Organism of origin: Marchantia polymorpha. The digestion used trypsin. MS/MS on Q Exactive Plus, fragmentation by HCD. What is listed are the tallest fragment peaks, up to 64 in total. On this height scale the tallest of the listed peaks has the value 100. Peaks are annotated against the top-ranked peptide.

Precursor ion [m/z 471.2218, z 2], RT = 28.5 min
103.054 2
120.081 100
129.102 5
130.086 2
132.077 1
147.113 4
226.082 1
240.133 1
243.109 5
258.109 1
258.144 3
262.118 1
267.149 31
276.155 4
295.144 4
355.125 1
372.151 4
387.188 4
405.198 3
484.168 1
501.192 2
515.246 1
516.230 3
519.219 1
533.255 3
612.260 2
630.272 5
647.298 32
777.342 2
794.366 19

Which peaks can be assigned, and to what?
120.081 is imm. F | 129.102 is y(1)-H2O | 130.086 is y(1)-NH3 | 147.113 is y(1) | 243.109 is internal NQ | 258.109 is internal QE | 258.144 is y(2)-H2O | 262.118 is internal FN | 267.149 is a(2) | 276.155 is y(2) | 295.144 is b(2) | 372.151 is internal NQE | 387.188 is y(3)-H2O | 405.198 is y(3) | 501.192 is internal NQEE | 515.246 is y(4)-H2O | 516.230 is y(4)-NH3 | 519.219 is internal FNQE | 533.255 is y(4) | 630.272 is y(5)-NH3 | 647.298 is y(5) | 777.342 is y(6)-NH3 | 794.366 is y(6)

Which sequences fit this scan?
- FFNQEEK, probability 0.99